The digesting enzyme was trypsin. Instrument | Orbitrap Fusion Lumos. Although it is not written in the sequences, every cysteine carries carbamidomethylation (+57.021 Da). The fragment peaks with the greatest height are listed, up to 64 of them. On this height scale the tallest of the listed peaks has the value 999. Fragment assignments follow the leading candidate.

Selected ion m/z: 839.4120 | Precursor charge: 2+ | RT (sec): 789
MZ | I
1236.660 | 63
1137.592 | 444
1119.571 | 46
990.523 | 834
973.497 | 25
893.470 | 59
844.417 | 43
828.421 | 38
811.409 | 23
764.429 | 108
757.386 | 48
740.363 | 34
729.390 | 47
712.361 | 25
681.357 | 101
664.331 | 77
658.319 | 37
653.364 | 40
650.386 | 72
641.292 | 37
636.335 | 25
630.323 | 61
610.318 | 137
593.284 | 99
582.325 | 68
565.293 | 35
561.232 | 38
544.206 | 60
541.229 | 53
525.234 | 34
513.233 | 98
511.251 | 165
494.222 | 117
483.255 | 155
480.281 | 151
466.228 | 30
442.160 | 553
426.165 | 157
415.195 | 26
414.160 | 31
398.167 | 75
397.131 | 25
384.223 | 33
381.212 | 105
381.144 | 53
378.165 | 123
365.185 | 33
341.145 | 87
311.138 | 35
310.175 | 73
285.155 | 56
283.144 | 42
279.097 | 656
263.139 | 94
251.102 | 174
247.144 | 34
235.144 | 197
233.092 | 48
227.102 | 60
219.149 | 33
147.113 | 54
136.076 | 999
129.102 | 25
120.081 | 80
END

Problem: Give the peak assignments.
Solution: {"y1": 147.113, "y2": 310.175, "y3": 381.212, "y4": 480.281, "y6": 650.386, "y7": 764.429, "y8": 893.470, "y9": 990.523, "y10": 1137.592, "y11": 1236.660, "b2": 279.097, "b3": 442.160, "b4": 541.229, "y1-H2O": 129.102, "y9-NH3": 973.497, "y10-H2O": 1119.571, "y11-NH3++": 610.318, "a2": 251.102, "a4": 513.233, "VF-CO internal": 219.149, "PE internal": 227.102, "YV-CO internal": 235.144, "VF internal": 247.144, "YV internal": 263.139, "NGL internal": 285.155, "PEN internal": 341.145, "DYV internal": 378.165, "NGLV internal": 384.223, "PENG internal": 398.167, "PENGL internal": 511.251, "DYVF internal": 525.234, "Imm-F": 120.081, "Imm-Y": 136.076}

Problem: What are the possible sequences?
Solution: YDYVFPENGLVAYK (confidence 0.99)

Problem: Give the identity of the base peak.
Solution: m/z 136.076 represents Imm-Y, namely the immonium ion of tyrosine.

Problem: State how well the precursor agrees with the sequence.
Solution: Using the theoretical m/z of 839.4116, one obtains an error of +0.5 ppm.

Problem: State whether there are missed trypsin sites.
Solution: No.

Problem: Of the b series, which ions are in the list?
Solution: b2, b3 and b4.